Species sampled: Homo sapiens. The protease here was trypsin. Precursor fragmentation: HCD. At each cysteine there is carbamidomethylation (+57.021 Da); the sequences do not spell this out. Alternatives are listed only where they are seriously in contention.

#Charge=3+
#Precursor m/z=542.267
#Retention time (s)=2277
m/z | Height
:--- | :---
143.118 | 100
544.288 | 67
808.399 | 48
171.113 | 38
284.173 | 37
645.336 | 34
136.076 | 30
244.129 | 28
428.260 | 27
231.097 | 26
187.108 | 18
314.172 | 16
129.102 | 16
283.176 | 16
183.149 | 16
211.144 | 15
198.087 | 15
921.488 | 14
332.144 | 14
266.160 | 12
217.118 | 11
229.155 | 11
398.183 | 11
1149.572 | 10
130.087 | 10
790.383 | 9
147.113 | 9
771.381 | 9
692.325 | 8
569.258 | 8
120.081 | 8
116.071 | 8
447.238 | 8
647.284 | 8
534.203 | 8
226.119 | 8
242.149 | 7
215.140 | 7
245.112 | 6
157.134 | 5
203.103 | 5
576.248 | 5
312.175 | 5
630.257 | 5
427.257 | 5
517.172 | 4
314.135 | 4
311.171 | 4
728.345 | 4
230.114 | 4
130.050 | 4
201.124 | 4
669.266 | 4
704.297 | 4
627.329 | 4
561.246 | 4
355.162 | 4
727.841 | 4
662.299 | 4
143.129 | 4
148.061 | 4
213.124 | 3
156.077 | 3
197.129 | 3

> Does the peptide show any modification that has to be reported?
Yes; oxidation on M5.

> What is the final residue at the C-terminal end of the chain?
Lysine, K.

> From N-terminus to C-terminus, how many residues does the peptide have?
The peptide is 14 residues long.

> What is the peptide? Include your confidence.
1. GLASM[+15.9949]NNLYTPYHK (confidence 0.99)

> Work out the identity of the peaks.
129.102  y_1-H2O
130.087  y_1-NH3
136.076  imm(Y)
143.118  a_2
147.113  y_1
171.113  b_2
242.149  b_3
266.160  y_2-H2O
284.173  y_2
311.171  b_4-H2O
314.172  y_5-H2O++
398.183  PYH internal
447.238  y_3
544.288  y_4
627.329  y_5-H2O
645.336  y_5
692.325  y_11++
704.297  b_7
727.841  y_12++
728.345  y_12++ iso1
790.383  y_6-H2O
808.399  y_6
921.488  y_7
1149.572  y_9

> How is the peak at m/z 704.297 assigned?
The m/z 704.297 peak is b_7, meaning the first 7 residues (GLASMNN), charge 1+.

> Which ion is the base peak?
m/z 143.118 represents a_2, namely the first 2 residues (GL), charge 1+, minus CO.

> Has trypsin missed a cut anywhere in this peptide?
There are none.